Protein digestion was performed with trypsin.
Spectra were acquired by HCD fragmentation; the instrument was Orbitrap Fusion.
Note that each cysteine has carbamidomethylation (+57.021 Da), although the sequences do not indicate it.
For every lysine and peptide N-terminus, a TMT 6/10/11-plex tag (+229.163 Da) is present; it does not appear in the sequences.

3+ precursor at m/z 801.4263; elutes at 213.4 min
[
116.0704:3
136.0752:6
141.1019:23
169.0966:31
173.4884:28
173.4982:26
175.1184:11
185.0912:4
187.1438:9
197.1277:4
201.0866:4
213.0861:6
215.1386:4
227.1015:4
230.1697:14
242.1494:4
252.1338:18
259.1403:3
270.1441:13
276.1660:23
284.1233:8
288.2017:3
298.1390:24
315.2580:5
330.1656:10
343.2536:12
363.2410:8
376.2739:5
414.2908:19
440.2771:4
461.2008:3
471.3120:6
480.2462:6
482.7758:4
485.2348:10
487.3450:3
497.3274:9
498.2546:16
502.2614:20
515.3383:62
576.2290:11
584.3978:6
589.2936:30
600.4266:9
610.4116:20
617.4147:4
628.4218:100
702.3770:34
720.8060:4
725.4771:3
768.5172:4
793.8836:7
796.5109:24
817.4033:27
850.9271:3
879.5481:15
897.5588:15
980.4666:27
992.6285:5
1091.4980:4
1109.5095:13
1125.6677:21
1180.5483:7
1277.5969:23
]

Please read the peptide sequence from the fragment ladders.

The precursor appears at m/z 801.4263 with charge 3+; its neutral mass is 2401.257 Da.

Series: y; read from: C-terminus; start: water plus a proton (19.018):
y1 175.1184: +156.1006 = R
y2 276.1660: +101.0476 = T
y4 502.2614: +226.0954 = a gap (could be E + P, in either order)
y5 589.2936: +87.0322 = S
y6 702.3770: +113.0834 = L/I
y7 817.4033: +115.0263 = D
y8 980.4666: +163.0633 = Y
y9 1109.5095: +129.0429 = E
y10 1180.5483: +71.0388 = A
y11 1277.5969: +97.0486 = P
The whole peptide (MH+) lies 1124.67 above the last y ion, matching residues not identified by this step

b series, N-terminal end first, starting from the mass of a proton (1.007):
b1 343.2536: +342.2463 = L/I with the terminal +229.16
b2 414.2908: +71.0372 = A
b3 515.3383: +101.0475 = T
b4 628.4218: +113.0835 = L/I
b5 725.4771: +97.0553 = P
b6 796.5109: +71.0338 = A
b7 897.5588: +101.0479 = T
b9 1125.6677: +228.1089 = a gap (could be D + L/I, or E + V, or M + P, in either order)

From these steps alone: LATLPAT[gap 228.1089]PAEYDLS[gap 226.0954]TR. I and L are not distinguished.

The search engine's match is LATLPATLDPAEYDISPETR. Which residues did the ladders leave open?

The gap of 228.1089 is LD, calculated 228.111.
The gap of 226.0954 is PE, calculated 226.095.
Peptide mass: 2401.258 Da (calculated).

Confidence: secure
Marked peaks:
| m/z | ion |
|---|---|
| 136.0752 | Y immonium |
| 141.1019 | internal-PA-CO |
| 169.0966 | internal-PA |
| 175.1184 | y1 |
| 185.0912 | internal-SP |
| 187.1438 | internal-TL-CO |
| 197.1277 | internal-TL-H2O |
| 201.0866 | internal-AE |
| 213.0861 | internal-DP |
| 215.1386 | internal-TL |
| 227.1015 | internal-PE |
| 230.1697 | tag ion |
| 252.1338 | internal-PAT-H2O |
| 259.1403 | y2-NH3 |
| 270.1441 | internal-PAT |
| 276.1660 | y2 |
| 284.1233 | internal-DPA |
| 298.1390 | internal-PAE |
| 315.2580 | a1 |
| 330.1656 | internal-TLD |
| 343.2536 | b1 |
| 414.2908 | b2 |
| 461.2008 | internal-PAEY |
| 485.2348 | y4-NH3 |
| 487.3450 | a3 |
| 497.3274 | b3-H2O |
| 498.2546 | internal-PATLD |
| 502.2614 | y4 |
| 515.3383 | b3 |
| 576.2290 | internal-PAEYD |
| 589.2936 | y5 |
| 600.4266 | a4 |
| 610.4116 | b4-H2O |
| 628.4218 | b4 |
| 702.3770 | y6 |
| 725.4771 | b5 |
| 768.5172 | a6 |
| 796.5109 | b6 |
| 817.4033 | y7 |
| 879.5481 | b7-H2O |
| 897.5588 | b7 |
| 980.4666 | y8 |
| 992.6285 | b8-H2O |
| 1091.4980 | y9-H2O |
| 1109.5095 | y9 |
| 1125.6677 | b9 |
| 1180.5483 | y10 |
| 1277.5969 | y11 |